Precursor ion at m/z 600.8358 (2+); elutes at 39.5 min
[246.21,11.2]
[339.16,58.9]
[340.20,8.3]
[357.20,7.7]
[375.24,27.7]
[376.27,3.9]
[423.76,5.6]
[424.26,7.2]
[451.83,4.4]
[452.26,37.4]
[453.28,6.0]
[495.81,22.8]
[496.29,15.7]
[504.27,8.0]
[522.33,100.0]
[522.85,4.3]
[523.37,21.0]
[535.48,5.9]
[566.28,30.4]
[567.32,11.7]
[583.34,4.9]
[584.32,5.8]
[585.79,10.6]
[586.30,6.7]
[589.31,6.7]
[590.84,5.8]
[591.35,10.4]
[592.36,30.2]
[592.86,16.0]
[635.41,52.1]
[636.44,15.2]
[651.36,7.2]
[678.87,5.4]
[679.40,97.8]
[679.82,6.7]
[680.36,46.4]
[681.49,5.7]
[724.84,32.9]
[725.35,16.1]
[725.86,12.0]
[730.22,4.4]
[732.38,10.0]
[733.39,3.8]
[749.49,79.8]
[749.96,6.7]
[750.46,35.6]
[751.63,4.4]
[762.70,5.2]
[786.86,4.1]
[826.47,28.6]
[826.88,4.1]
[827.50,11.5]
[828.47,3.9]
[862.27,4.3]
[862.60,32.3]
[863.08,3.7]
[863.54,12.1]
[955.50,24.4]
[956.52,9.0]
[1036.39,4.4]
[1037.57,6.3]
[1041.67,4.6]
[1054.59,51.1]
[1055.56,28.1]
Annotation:
246.21 y2
339.16 b3
357.20 y3-H2O
375.24 y3
376.27 y3+i
424.26 a4
452.26 b4
453.28 b4+i
495.81 y8(2+)
504.27 y4-H2O
522.33 y4
566.28 b5
567.32 b5+i
635.41 y5
636.44 y5+i
651.36 a6
679.40 b6
732.38 y6-NH3
733.39 y6-NH3+i
749.49 y6
826.47 b7
862.60 y7
955.50 b8
956.52 b8+i
1037.57 b9-NH3
1054.59 b9
1055.56 b9+i
Match: [-17.0265]-QVQLNIFEVK
Estimated confidence: 0.99
Other candidates: -
Mods: cyclisation to pyroglutamate on the N-terminus; Molecular formula: C56H89N13O16; Monoisotopic mass: 1199.6550 Da; Protein match: Small ribosomal subunit protein uS3 (rpsC, B7GND4); Location: 102-111; Organism: Bifidobacterium longum; Measured neutral mass: 1199.657 Da

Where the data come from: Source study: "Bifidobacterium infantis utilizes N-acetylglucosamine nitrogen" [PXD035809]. The study covers Bifidobacterium longum subsp. infantis and Bifidobacterium longum subsp. infantis ATCC 15697 = JCM 1222 = DSM 20088. Mid-exponential cell pellets, PBS-washed, lysed in SDS and sonicated; S-Trap reduction, alkylation and trypsin digestion; ZipTip C18 cleanup; Easy-nLC 1000 nanoLC on Orbitrap Fusion, label-free, PEAKS search with 15N as a variable modification. The sample: strain: ATCC 15697 (UMA 272); material: cells; medium: modified MRS with L-cysteine 0.03% only; time: mid-exponential phase. The proteins were cleaved with trypsin. Tandem mass spectra were obtained on Orbitrap Fusion. Fragments were measured at unit resolution, so match them within 0.5 m/z.